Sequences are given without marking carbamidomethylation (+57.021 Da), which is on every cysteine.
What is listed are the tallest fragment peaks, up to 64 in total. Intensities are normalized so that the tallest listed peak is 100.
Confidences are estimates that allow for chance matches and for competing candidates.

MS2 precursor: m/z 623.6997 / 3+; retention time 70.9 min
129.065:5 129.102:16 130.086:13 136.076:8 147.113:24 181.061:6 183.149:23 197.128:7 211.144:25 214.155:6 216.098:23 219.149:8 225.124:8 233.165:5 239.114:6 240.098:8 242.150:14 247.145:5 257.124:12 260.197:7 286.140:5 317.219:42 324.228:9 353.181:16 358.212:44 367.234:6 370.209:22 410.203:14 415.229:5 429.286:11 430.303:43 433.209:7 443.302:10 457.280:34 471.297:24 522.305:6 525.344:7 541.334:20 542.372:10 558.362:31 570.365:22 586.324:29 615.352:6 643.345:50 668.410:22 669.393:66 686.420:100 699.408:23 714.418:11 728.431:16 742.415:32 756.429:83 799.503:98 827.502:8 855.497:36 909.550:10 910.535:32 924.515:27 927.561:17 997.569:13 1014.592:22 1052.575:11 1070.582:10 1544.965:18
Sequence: IPIFVEGVSQIQQIGIK (99%)
PTMs: none
Monoisotopic mass: 1868.0771 Da
Share of listed intensity explained: 84%
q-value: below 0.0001
Observed mass: 1868.077 Da
Order taken from the database: I1-P2
Peak assignments: y1 147.113, y2 260.197, y3 317.219, y4 430.303, y5 558.362, y6 686.420, y7 799.503, y8 927.561, y9 1014.592, b2 211.144, b3 324.228, b4 471.297, b5 570.365, b6 699.408, b7 756.429, b8 855.497, b10 1070.582, y1-18 129.102, y1-17 130.086, y5-17 541.334, y6-17 669.393, y8-17 910.535, y9-17 997.569, b9-18 924.515, b10-18 1052.575, a2 183.149, a4 443.302, a5 542.372, a7 728.431, a8 827.502, internal QI-28 214.155, internal SQ 216.098, internal FV-28 219.149, internal QI 242.150, internal FV 247.145, internal QQ 257.124, internal VEG 286.140, internal PIF 358.212, internal QIQ 370.209, internal FVEG 433.209, internal PIFV 457.280, internal PIFVE 586.324, internal PIFVEG 643.345

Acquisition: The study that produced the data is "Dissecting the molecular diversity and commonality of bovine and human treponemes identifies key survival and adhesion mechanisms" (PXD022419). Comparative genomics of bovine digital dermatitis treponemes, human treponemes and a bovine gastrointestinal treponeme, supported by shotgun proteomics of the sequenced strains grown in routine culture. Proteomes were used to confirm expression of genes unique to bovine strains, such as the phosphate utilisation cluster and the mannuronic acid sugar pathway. Sample conditions: organism: Treponema phagedenis; material: cell pellet. Protease for the digest: trypsin. Data acquired on Q Exactive.